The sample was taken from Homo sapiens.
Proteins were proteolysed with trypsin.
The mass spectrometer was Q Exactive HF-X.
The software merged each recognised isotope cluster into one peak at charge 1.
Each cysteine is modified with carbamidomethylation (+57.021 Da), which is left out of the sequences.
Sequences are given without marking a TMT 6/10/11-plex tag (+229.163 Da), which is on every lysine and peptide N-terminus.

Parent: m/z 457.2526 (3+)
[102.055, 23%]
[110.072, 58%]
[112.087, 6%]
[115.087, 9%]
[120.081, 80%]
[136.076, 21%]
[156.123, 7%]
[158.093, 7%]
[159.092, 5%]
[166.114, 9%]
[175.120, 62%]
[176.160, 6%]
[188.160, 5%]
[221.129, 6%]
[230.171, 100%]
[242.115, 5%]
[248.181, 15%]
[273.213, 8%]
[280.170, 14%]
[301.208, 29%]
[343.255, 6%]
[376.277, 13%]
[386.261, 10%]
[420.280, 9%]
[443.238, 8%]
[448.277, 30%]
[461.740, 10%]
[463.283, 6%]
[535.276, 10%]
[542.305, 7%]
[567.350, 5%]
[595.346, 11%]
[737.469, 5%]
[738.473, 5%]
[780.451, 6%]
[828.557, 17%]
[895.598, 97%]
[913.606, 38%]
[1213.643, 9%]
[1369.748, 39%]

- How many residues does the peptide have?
  9 residues in total.

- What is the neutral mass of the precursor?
  From (m/z − 1.00728) × 3 we get 1368.736 Da.

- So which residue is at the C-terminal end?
  Arginine, i.e. R.

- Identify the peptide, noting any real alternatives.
  1) AFFSEVERR (secure)

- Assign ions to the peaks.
  175.120 y1 +R
166.114 y2^2+ +R
280.170 y4^2+ +VE
461.740 y7^2+ +FSE
535.276 y8^2+ +F
301.208 b1 +A
448.277 b2 +F
595.346 b3 +F
158.093 y1-17
443.238 y3-17
542.305 y4-17
273.213 a1
420.280 a2
567.350 a3
1369.748 prec
102.055 Imm-E
112.087 Imm-R-17
120.081 Imm-F
230.171 intact tag

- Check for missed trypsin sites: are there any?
  1 in total, after R8.

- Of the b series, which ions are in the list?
  b1, b2 and b3.

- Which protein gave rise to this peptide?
  Proliferation-associated protein 2G4 (PA2G4, Q9UQ80), residues 264 to 272.

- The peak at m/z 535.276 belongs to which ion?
  m/z 535.276 represents y8^2+, namely the last 8 residues (FFSEVERR), charge 2+.